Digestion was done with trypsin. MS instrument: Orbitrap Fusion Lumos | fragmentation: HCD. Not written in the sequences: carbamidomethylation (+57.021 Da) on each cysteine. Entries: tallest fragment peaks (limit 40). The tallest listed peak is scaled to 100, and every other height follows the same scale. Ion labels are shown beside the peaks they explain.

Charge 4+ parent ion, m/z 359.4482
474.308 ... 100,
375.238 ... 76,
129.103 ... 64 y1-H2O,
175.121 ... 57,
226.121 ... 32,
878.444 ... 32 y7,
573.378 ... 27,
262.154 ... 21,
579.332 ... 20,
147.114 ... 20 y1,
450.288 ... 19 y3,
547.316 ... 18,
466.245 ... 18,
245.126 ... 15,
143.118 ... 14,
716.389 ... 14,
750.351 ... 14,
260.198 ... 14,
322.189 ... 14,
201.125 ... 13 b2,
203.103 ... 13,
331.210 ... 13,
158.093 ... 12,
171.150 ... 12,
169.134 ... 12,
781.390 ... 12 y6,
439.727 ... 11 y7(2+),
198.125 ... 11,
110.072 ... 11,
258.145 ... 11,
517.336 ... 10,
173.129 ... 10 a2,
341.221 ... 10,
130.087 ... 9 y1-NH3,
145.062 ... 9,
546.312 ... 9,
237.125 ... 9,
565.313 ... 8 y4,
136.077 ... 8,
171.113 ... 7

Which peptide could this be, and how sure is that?
- VTEVKPSEDFRK	very high, 99%

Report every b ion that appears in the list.
b2.